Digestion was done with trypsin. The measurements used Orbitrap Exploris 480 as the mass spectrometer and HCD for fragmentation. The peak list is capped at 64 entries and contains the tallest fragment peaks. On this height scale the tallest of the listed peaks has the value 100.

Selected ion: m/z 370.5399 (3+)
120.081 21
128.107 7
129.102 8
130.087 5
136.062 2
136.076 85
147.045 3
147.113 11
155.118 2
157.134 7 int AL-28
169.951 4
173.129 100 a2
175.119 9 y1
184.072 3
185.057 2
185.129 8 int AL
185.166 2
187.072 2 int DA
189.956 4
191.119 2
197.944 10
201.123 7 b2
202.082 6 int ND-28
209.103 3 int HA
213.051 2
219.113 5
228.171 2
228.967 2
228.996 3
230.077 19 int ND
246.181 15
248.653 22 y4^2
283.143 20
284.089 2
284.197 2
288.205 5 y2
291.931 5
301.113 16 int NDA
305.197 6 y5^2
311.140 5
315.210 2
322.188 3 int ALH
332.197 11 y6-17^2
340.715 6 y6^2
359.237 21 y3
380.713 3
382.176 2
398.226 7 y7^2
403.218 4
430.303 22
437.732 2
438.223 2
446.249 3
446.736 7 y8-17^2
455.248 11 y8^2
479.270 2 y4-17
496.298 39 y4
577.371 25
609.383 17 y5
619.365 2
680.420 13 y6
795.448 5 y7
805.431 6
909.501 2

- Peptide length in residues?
  10 residues long.

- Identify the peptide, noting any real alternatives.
  SINDALHALR (0.99)

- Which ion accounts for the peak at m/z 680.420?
  m/z 680.420 is identified as y6, representing the last 6 residues (ALHALR), charge 1+.

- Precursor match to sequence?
  m/z calculated: 370.5402. Resulting error: -0.9 ppm.

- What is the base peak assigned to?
  It is a2 at m/z 173.129: the first 2 residues (SI), charge 1+, minus CO.